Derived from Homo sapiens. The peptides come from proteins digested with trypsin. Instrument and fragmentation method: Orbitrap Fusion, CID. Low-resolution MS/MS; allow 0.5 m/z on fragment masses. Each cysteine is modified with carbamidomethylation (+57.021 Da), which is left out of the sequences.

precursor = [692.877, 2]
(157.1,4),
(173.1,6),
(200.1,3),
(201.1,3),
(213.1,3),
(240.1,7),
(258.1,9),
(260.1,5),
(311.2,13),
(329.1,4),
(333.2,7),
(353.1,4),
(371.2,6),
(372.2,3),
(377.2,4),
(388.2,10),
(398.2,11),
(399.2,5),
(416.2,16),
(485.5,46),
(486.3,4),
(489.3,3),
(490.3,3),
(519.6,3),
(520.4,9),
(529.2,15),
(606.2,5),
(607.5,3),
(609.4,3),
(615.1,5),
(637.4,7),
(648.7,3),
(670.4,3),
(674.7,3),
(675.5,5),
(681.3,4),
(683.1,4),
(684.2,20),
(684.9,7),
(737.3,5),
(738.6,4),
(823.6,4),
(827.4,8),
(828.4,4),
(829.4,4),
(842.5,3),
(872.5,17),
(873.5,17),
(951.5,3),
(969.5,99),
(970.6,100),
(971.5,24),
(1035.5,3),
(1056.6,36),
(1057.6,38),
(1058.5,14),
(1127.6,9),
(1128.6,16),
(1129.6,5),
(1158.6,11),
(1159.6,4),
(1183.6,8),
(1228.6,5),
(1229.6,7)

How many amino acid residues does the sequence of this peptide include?
Length: 13 residues.

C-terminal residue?
Lysine (K)

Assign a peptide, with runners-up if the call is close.
GVTASPPTDLIWK
Confidence in the match: confident, 99%

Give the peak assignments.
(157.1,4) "b(2)",
(173.1,6) "unassigned",
(200.1,3) "unassigned",
(201.1,3) "unassigned",
(213.1,3) "unassigned",
(240.1,7) "b(3)-H2O",
(258.1,9) "b(3)",
(260.1,5) "unassigned",
(311.2,13) "b(4)-H2O",
(329.1,4) "b(4)",
(333.2,7) "y(2)",
(353.1,4) "unassigned",
(371.2,6) "unassigned",
(372.2,3) "unassigned",
(377.2,4) "unassigned",
(388.2,10) "a(5) or y(6)^2",
(398.2,11) "b(5)-H2O",
(399.2,5) "unassigned",
(416.2,16) "b(5)",
(485.5,46) "y(8)^2",
(486.3,4) "unassigned",
(489.3,3) "unassigned",
(490.3,3) "unassigned",
(519.6,3) "unassigned",
(520.4,9) "unassigned",
(529.2,15) "y(9)^2",
(606.2,5) "unassigned",
(607.5,3) "unassigned",
(609.4,3) "unassigned",
(615.1,5) "unassigned",
(637.4,7) "unassigned",
(648.7,3) "unassigned",
(670.4,3) "unassigned",
(674.7,3) "unassigned",
(675.5,5) "unassigned",
(681.3,4) "unassigned",
(683.1,4) "unassigned",
(684.2,20) "unassigned",
(684.9,7) "unassigned",
(737.3,5) "unassigned",
(738.6,4) "unassigned",
(823.6,4) "unassigned",
(827.4,8) "unassigned",
(828.4,4) "unassigned",
(829.4,4) "unassigned",
(842.5,3) "unassigned",
(872.5,17) "y(7)",
(873.5,17) "unassigned",
(951.5,3) "y(8)-H2O",
(969.5,99) "y(8)",
(970.6,100) "unassigned",
(971.5,24) "unassigned",
(1035.5,3) "unassigned",
(1056.6,36) "y(9)",
(1057.6,38) "unassigned",
(1058.5,14) "unassigned",
(1127.6,9) "y(10)",
(1128.6,16) "unassigned",
(1129.6,5) "unassigned",
(1158.6,11) "unassigned",
(1159.6,4) "unassigned",
(1183.6,8) "unassigned",
(1228.6,5) "y(11)",
(1229.6,7) "unassigned"

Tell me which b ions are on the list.
b2, b3, b4 and b5.

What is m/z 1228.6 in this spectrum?
m/z 1228.6 is identified as y(11), representing the last 11 residues (TASPPTDLIWK), charge 1+.